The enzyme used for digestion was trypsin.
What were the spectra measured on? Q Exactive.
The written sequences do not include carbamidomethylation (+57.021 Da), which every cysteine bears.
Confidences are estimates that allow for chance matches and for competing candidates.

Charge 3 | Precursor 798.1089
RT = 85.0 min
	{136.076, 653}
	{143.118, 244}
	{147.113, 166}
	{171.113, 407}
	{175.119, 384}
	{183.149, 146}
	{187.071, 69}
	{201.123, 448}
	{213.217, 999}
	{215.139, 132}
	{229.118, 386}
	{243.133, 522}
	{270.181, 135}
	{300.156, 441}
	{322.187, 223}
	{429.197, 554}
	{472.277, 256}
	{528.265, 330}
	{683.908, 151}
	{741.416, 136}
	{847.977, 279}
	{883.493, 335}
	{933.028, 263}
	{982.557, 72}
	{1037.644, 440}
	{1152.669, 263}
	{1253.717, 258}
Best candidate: ADIEVVAVNDLTDNKTLAHLLK
Match confidence: very strong
Precursor mass error: +1.6 ppm; Matched intensity: 72%; Cleavages seen: 12 of 21; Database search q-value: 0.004; Order taken from the database: A1-D2, V8-N9, N14-L21
Annotated peaks: {"int. VA-CO": 143.118, "y1": 147.113, "int. VA": 171.113, "b2": 187.071, "int. DI-CO": 201.123, "int. LT": 215.139, "int. DI": 229.118, "int. IE": 243.133, "int. VVA": 270.181, "b3": 300.156, "int. LAH": 322.187, "b4": 429.197, "b5": 528.265, "y12²⁺": 683.908, "y13²⁺": 741.416, "y15²⁺": 847.977, "y16²⁺": 883.493, "y17²⁺": 933.028, "y18²⁺": 982.557, "y9": 1037.644, "y10": 1152.669, "y11": 1253.717}